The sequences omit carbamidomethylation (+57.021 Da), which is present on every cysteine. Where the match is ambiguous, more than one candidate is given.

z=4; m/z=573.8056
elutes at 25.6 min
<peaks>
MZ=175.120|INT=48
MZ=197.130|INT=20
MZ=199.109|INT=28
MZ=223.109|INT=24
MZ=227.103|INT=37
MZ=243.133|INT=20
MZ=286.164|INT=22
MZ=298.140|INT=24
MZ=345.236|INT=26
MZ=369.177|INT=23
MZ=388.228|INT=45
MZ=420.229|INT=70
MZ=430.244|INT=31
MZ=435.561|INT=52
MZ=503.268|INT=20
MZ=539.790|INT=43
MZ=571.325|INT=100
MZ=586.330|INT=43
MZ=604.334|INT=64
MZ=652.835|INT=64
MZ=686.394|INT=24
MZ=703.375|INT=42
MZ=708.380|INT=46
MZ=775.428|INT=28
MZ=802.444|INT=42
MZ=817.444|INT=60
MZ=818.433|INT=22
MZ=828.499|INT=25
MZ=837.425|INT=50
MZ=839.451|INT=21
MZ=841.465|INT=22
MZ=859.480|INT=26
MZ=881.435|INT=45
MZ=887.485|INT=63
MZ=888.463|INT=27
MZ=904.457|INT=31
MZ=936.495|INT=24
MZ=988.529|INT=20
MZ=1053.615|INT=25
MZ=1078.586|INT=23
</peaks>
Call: GYVK(+28.03)AGPWTPEAAVEHPEAVR
Probability correct: 35%
Assignments: {"y1": 175.12, "y5": 571.33, "y5^2+": 286.16, "y6": 708.38, "y7": 837.43, "y8": 936.50, "y10^2+": 539.79, "y12^2+": 652.84, "y12^3+": 435.56, "b8": 887.49, "b9": 988.53, "b6-H2O": 586.33, "internal-TP": 199.11, "internal-PE": 227.10, "internal-PEA": 298.14, "internal-PEAA": 369.18}

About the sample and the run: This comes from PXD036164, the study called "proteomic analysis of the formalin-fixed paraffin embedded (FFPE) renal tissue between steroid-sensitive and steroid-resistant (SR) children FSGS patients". The origin of the sample is Homo sapiens. Sample details: material: kidney biopsy, formalin-fixed paraffin-embedded; clinical group: focal segmental glomerulosclerosis (children). The digest was prepared with trypsin. Peptides were fragmented with HCD and the spectra were recorded on Q Exactive HF.